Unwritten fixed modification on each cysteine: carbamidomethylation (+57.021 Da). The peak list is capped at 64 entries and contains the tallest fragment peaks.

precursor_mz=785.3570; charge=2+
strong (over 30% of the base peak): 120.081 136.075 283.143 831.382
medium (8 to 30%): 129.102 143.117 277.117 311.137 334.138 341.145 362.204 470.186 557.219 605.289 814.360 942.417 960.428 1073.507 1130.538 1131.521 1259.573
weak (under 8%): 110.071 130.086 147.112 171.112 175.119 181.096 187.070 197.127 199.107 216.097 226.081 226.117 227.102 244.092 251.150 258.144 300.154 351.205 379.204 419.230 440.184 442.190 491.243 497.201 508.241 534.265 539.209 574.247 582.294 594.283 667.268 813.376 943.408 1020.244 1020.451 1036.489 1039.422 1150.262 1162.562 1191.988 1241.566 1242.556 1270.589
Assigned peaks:
147.112 → y1 +K
362.204 → y3 +SQ
491.243 → y4 +E
605.289 → y5 +N
831.382 → y7 +PE
960.428 → y8 +E
1073.507 → y9 +L
1130.538 → y10 +G
1259.573 → y11 +E
311.137 → b2 +YF
440.184 → b3 +E
497.201 → b4 +G
129.102 → y1-18
130.086 → y1-17
258.144 → y2-17
813.376 → y7-18
814.360 → y7-17
942.417 → y8-18
943.408 → y8-17
1241.566 → y11-18
1242.556 → y11-17
283.143 → a2
143.117 → GL-28 internal
171.112 → GL internal
187.070 → EG internal
199.107 → EP-28 internal
216.097 → SQ internal
226.081 → EN-18 internal
227.102 → EP internal
244.092 → EN internal
277.117 → FE internal
300.154 → EGL internal
334.138 → FEG internal
341.145 → PEN internal
470.186 → EPEN internal
557.219 → PENES internal
120.081 → F immonium
136.075 → Y immonium
Best candidate: YFEGLEPENESQK (prob. 99%)
Mods: none; Elemental formula: C69H100N16O26; Monoisotopic mass: 1568.6995 Da; Precursor error: -0.0 ppm; Share of listed intensity explained: 84%; Bond coverage: 9 of 12; Organism: Mytilus edulis; Measured neutral mass: 1568.699 Da; Residues whose order the peaks leave open: Y1-F2, P7-E8, S11-Q12

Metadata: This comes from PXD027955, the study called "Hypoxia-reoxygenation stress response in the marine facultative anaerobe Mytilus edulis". This one is from Mytilus edulis. Sample conditions: material: digestive gland mitochondria; extract: phosphoprotein enrichment; treatment: normoxic control. Digestion was done with trypsin. Acquisition instrument: Q Exactive.